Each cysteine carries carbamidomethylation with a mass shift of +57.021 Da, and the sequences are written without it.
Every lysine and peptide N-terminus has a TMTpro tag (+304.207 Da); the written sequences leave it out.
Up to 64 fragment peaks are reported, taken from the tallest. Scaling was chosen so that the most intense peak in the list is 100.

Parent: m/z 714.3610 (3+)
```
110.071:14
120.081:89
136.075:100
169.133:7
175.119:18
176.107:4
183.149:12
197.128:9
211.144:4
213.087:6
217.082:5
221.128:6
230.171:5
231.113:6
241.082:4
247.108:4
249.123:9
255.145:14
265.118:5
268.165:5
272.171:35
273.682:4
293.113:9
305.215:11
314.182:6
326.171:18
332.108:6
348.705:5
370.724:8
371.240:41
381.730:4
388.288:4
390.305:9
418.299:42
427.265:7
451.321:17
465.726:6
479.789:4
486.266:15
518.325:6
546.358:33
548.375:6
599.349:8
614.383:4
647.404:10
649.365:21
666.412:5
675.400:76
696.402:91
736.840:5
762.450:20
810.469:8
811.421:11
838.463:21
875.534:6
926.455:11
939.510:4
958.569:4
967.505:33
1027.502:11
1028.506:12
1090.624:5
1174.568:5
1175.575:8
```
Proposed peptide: IQEYEFTDDPIDVPR, probability 99%
Modifications: only the fixed ones
Chemical formula: C90[13C]7H146N20[15N]2O32
Intensity explained: 81%
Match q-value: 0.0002
Protein match: Transcriptional adapter 3 (TADA3, O75528)
Species: Homo sapiens
Observed mass: 2140.061 Da
Peak assignments:
```
110.071:14 [unassigned]
120.081:89 [imm F]
136.075:100 [imm Y]
169.133:7 [internal-VP-CO]
175.119:18 [y1]
176.107:4 [unassigned]
183.149:12 [internal-PI-CO]
197.128:9 [internal-VP]
211.144:4 [internal-PI]
213.087:6 [internal-DP]
217.082:5 [internal-TD]
221.128:6 [internal-FT-CO]
230.171:5 [unassigned]
231.113:6 [internal-FT-H2O]
241.082:4 [unassigned]
247.108:4 [unassigned]
249.123:9 [internal-FT]
255.145:14 [y2-NH3]
265.118:5 [internal-EY-CO]
268.165:5 [unassigned]
272.171:35 [y2]
273.682:4 [unassigned]
293.113:9 [internal-EY]
305.215:11 [whole tag]
314.182:6 [unassigned]
326.171:18 [internal-DPI]
332.108:6 [internal-TDD]
348.705:5 [y6++]
370.724:8 [unassigned]
371.240:41 [y3]
381.730:4 [unassigned]
388.288:4 [unassigned]
390.305:9 [a1]
418.299:42 [b1]
427.265:7 [unassigned]
451.321:17 [unassigned]
465.726:6 [unassigned]
479.789:4 [unassigned]
486.266:15 [y4]
518.325:6 [unassigned]
546.358:33 [b2]
548.375:6 [unassigned]
599.349:8 [y5]
614.383:4 [unassigned]
647.404:10 [a3]
649.365:21 [unassigned]
666.412:5 [unassigned]
675.400:76 [b3]
696.402:91 [y6]
736.840:5 [unassigned]
762.450:20 [unassigned]
810.469:8 [a4]
811.421:11 [y7]
838.463:21 [b4]
875.534:6 [unassigned]
926.455:11 [y8]
939.510:4 [a5]
958.569:4 [unassigned]
967.505:33 [b5]
1027.502:11 [y9]
1028.506:12 [y9 isotope]
1090.624:5 [unassigned]
1174.568:5 [y10]
1175.575:8 [unassigned]
```

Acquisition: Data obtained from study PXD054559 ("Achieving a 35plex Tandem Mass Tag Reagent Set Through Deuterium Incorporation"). Source organism: Homo sapiens. The sample: material: cells. The peptides result from digestion with trypsin. Note that fragmentation was by HCD.